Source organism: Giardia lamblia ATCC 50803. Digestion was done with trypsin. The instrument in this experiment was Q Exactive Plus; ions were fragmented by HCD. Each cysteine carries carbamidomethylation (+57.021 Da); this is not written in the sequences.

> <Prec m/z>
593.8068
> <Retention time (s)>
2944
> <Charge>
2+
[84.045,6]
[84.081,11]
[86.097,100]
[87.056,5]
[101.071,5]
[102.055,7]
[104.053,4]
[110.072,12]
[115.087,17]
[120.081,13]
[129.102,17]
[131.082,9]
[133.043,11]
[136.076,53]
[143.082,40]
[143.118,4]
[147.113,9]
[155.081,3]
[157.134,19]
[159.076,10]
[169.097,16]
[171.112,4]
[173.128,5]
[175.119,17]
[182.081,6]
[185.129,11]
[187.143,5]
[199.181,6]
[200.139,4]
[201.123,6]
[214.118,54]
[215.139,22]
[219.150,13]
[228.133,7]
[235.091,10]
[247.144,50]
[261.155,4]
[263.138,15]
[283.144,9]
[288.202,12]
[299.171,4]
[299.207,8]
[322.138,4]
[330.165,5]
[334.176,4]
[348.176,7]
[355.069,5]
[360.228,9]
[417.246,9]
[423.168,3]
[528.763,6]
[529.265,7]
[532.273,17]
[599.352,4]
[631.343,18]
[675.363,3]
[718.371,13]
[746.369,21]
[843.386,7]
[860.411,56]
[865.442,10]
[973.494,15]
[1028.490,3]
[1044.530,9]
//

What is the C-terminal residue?
R, arginine.

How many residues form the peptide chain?
It contains 11 residues.

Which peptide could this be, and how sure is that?
1) AAALNDVDEIR: 0.99

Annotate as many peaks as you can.
84.05: imm. E-H2O; 86.10: imm. L/I; 87.06: imm. N; 102.06: imm. E; 115.09: a2; 143.08: b2; 157.13: int. AL-CO; 175.12: y1; 185.13: int. AL; 200.14: int. LN-CO; 214.12: b3; 228.13: int. LN; 288.20: y2; 299.17: int. ALN; 417.25: y3; 532.27: y4; 631.34: y5; 746.37: y6; 843.39: y7-NH3; 860.41: y7; 973.49: y8; 1044.53: y9

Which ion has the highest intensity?
m/z 86.097 = imm. L/I; the immonium ion of leucine or isoleucine.